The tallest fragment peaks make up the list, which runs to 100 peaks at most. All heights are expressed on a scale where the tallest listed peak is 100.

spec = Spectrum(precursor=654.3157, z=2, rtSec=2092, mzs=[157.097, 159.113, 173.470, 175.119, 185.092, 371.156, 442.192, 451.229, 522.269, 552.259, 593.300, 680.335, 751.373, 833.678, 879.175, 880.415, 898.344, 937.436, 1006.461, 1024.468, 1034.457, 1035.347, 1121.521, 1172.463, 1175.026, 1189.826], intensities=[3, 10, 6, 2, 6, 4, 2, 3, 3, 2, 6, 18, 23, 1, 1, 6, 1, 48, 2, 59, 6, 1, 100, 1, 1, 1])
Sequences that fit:
1) SVPSGEASAAFER | secure, 99%
Modified residues: none; Monoisotopic mass: 1306.6153 Da; Share of listed intensity explained: 93%; Protein match: TNFAIP3-interacting protein 1 (TNIP1, Q15025); Protein positions: 15-27; Taxon: Homo sapiens; Measured neutral mass: 1306.617 Da; Order not fixed by the main ion series: S1-V2, F11-E12
Peak labels: y1 at 175.119, y3 at 451.229, y4 at 522.269, y5 at 593.300, y6 at 680.335, y7 at 751.373, y8 at 880.415, y9 at 937.436, y10 at 1024.468, y11 at 1121.521, y10-H2O at 1006.461, y11-H2O++ at 552.259, a2 at 159.113, internal PS-CO at 157.097, internal PS at 185.092, internal PSGE at 371.156, internal PSGEA at 442.192

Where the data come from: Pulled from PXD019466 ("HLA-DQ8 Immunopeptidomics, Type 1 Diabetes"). Taxonomy: Homo sapiens. Peptides presented by HLA-DQ8 were immunopurified from one EBV-transformed B lymphoblastoid cell line to identify linear, spliced and modified peptides. The design is a single sample split into HPLC fractions, with no comparison between conditions. Proteolytic digestion was not part of the sample preparation. Measurements were performed with Orbitrap Fusion as the instrument.